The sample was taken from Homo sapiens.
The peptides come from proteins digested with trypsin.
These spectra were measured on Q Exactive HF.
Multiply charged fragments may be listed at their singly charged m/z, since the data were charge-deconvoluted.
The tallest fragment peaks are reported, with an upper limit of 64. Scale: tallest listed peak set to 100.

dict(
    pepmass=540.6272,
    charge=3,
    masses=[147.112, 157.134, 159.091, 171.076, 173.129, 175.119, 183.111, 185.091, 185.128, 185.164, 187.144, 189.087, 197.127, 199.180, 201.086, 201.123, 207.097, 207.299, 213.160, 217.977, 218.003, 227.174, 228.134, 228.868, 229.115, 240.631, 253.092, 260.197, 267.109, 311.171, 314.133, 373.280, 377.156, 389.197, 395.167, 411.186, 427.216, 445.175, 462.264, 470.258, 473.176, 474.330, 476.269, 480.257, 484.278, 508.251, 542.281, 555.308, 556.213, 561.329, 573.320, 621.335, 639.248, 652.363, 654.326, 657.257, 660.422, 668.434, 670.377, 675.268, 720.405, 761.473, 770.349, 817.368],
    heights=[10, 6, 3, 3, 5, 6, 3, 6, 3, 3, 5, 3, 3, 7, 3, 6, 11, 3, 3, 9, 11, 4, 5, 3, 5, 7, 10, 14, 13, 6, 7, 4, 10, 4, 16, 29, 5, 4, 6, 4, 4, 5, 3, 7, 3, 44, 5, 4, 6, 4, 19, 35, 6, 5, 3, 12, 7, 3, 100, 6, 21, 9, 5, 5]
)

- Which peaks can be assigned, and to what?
  147.112 y1 +K
260.197 y2 +L
373.280 y3 +L
187.144 y3++
474.330 y4 +T
660.422 y6 +SV
761.473 y7 +T
253.092 b2 +DH
473.176 b4 +GY
675.268 b6 +TT
556.213 b5-H2O
657.257 b6-H2O
770.349 b7-H2O

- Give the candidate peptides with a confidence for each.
  DHGYTTLATSVTLLK
Estimated confidence: 99%

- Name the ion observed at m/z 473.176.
  m/z 473.176 = b4; the first 4 residues (DHGY), charge 1+.

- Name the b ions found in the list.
  b2, b4 and b6.

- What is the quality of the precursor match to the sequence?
  Theoretical m/z 540.6262; mass error +1.9 ppm.

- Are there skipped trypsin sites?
  None.